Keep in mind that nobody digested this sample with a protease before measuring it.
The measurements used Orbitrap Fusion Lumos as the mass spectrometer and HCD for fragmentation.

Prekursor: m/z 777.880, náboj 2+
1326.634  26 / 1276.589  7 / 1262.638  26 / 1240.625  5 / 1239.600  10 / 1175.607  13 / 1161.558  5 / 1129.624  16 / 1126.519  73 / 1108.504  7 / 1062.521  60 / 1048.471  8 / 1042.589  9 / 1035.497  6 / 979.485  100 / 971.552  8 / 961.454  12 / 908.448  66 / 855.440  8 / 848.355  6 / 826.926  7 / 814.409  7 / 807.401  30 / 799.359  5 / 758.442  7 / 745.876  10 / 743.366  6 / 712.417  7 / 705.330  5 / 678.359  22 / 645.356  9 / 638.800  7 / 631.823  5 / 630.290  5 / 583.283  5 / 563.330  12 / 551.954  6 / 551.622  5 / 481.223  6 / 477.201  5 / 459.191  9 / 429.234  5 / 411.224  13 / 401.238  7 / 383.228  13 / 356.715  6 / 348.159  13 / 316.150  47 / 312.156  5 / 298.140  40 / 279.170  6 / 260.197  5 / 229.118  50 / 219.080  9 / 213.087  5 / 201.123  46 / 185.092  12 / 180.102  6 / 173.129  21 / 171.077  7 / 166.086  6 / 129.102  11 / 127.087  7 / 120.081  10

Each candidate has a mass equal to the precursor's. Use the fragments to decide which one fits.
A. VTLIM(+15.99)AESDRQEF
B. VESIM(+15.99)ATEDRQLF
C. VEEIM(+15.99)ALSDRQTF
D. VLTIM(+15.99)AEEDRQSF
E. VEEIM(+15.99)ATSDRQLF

B

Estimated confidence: 0.99
Annotation:
120.081 → imm. F
166.086 → y1
201.123 → a2
219.080 → internal M(+15.99)A
229.118 → b2
279.170 → y2
298.140 → b3-H2O
316.150 → b3
348.159 → internal SIM(+15.99)
401.238 → a4
411.224 → b4-H2O
429.234 → b4
477.201 → internal ESIM(+15.99)
563.330 → y4
638.800 → b11++
678.359 → y5
745.876 → prec-CH4SO++
807.401 → y6
908.448 → y7
979.485 → y8
1062.521 → y9-CH4SO
1108.504 → y9-H2O
1126.519 → y9
1175.607 → y10-CH4SO
1239.600 → y10
1262.638 → y11-CH4SO
1276.589 → b11
1326.634 → y11